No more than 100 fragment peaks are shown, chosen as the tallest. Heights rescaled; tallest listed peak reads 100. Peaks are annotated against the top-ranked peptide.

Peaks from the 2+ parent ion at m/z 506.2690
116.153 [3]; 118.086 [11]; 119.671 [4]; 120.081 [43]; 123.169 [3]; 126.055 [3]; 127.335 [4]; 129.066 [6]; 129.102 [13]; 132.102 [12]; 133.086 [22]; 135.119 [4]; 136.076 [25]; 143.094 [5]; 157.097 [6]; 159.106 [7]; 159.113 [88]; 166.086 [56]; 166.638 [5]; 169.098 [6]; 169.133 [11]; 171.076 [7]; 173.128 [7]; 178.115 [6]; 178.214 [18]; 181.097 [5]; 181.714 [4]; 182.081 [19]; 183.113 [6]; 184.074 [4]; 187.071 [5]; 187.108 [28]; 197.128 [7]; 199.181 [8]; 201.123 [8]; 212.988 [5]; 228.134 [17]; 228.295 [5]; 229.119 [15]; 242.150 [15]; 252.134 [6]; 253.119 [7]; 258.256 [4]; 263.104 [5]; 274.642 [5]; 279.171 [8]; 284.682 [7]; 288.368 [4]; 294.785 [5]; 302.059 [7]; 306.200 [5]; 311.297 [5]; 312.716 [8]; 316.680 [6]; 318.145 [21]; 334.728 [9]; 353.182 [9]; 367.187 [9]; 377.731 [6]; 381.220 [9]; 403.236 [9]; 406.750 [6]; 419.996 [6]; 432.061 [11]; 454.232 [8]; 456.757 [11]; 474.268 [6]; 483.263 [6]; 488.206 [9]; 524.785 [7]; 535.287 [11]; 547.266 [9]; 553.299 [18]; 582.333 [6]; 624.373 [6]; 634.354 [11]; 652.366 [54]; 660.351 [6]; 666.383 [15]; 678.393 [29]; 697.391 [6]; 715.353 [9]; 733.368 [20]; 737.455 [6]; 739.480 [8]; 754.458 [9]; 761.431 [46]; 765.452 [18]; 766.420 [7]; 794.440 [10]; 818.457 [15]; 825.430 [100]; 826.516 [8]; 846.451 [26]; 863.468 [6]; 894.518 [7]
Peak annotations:
825.430  y7
159.113  a2
166.086  y1
761.431  y7-CH4SO
120.081  imm(F)
678.393  y6
187.108  b2
846.451  b8
733.368  b7
818.457  a8
547.266  b5
367.187  b7++
715.353  b7-H2O
279.171  y2
582.333  b6-CH4SO
169.098  b2-H2O
474.268  prec-CH4SO++
ID: SVM(+15.99)GRVSLF
Conf.: 99%
Modifications: oxidation on M3
Precursor mass error: +1.5 ppm
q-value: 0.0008
Protein: Retinol dehydrogenase 16 (RDH16, O75452)
Position in protein: 164-172
Protein's organism: Homo sapiens
Neutral mass: 1010.523 Da

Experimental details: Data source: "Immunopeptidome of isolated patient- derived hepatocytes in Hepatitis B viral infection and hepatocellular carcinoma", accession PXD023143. Sample species: Homo sapiens. The sample: extract: HLA-I bound peptides (immunoprecipitation). The peptides were measured without protease digestion. Tandem mass spectra were obtained on Orbitrap Fusion Lumos by means of HCD fragmentation.